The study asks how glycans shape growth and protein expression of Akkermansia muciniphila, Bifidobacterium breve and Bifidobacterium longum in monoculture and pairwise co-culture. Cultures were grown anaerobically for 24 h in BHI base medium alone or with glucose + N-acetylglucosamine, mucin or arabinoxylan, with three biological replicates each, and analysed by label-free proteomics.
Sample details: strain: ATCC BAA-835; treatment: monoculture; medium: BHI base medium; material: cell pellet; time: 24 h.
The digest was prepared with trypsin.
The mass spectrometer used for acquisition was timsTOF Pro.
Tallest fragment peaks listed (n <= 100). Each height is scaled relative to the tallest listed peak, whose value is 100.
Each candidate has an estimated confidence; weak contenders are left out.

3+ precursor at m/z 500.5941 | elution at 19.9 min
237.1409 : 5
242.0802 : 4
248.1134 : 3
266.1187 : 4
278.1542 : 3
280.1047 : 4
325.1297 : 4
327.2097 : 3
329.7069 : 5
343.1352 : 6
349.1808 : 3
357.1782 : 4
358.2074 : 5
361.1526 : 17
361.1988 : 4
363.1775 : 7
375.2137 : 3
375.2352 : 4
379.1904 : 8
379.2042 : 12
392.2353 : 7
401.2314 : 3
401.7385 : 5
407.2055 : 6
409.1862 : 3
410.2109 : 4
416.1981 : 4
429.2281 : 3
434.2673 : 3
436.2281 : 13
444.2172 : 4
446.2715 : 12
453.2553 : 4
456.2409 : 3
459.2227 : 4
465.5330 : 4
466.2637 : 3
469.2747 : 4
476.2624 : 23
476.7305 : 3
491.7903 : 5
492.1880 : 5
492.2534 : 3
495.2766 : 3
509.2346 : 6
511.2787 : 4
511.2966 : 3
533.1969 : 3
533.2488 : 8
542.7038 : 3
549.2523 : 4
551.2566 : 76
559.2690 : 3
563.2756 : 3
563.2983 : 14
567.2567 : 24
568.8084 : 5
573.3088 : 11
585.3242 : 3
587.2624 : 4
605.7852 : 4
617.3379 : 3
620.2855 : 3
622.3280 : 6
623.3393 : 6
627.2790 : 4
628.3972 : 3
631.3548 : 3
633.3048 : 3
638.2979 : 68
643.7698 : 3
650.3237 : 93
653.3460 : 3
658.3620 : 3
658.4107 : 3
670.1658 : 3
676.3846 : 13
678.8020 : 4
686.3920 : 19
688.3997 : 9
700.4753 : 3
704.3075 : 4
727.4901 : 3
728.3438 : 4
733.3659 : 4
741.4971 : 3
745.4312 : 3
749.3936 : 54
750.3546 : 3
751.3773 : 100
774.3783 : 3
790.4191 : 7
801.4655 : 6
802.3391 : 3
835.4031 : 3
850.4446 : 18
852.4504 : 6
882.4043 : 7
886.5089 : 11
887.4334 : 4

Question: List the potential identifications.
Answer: HGALGDVVLAMGTMK
P(correct): 0.99

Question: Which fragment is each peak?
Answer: 278.1542 y2 | 567.2567 y5 | 638.2979 y6 | 751.3773 y7 | 850.4446 y8 | 653.3460 y13^2 | 379.2042 b4 | 436.2281 b5 | 551.2566 b6 | 650.3237 b7 | 749.3936 b8 | 549.2523 y5-H2O | 620.2855 y6-H2O | 733.3659 y7-H2O | 466.2637 y9-H2O^2 | 248.1134 b3-H2O | 361.1988 b4-H2O | 533.2488 b6-H2O | 622.3280 a7 | 357.1782 int(ALGD) | 361.1526 int(AMGT)

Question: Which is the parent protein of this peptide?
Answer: Glycosyl transferase family 9 (Amuc_0755, B2UQ56), residues 11 to 25.

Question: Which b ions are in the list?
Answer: b4, b5, b6, b7 and b8.

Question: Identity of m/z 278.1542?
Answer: The ion y2 accounts for m/z 278.1542: the last 2 residues (MK), charge 1+.